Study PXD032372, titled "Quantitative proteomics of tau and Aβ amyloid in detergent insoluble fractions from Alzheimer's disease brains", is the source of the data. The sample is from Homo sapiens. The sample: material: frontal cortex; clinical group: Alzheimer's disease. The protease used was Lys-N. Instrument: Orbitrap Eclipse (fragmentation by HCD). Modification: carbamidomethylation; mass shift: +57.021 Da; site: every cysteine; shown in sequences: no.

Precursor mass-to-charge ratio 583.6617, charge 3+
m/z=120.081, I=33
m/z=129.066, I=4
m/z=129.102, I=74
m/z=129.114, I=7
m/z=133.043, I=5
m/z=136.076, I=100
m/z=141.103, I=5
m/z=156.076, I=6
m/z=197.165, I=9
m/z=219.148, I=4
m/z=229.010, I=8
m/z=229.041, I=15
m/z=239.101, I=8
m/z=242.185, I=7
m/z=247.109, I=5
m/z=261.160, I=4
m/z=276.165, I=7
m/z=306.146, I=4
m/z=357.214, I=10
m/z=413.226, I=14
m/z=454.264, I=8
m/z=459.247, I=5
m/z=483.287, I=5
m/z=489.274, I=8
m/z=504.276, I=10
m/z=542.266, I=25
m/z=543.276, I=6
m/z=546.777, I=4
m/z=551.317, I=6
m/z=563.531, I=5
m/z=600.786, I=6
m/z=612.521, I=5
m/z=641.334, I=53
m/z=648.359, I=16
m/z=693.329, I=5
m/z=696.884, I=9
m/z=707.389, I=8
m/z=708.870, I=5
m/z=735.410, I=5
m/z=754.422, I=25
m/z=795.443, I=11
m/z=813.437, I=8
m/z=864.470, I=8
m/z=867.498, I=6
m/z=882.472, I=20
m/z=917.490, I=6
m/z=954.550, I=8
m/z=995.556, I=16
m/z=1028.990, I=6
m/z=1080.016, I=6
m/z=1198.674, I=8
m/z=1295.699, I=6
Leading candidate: KLDPPPFSLIVETRH, 99%
Mods: none
Theoretical neutral mass: 1747.9621 Da
Precursor error: +0.7 ppm
Explained intensity: 48%
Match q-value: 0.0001
Organism: Homo sapiens
Observed mass: 1747.963 Da
What each peak is: 120.081 imm F, 129.114 imm R, 156.076 y1, 242.185 b2, 276.165 b5++, 357.214 b3, 413.226 y3, 454.264 b4, 489.274 b9-H2O++, 542.266 y4, 551.317 b5, 641.334 y5, 648.359 b6, 696.884 y12++, 754.422 y6, 795.443 b7, 864.470 b8-H2O, 867.498 y7, 882.472 b8, 954.550 y8, 995.556 b9, 1198.674 y10, 1295.699 y11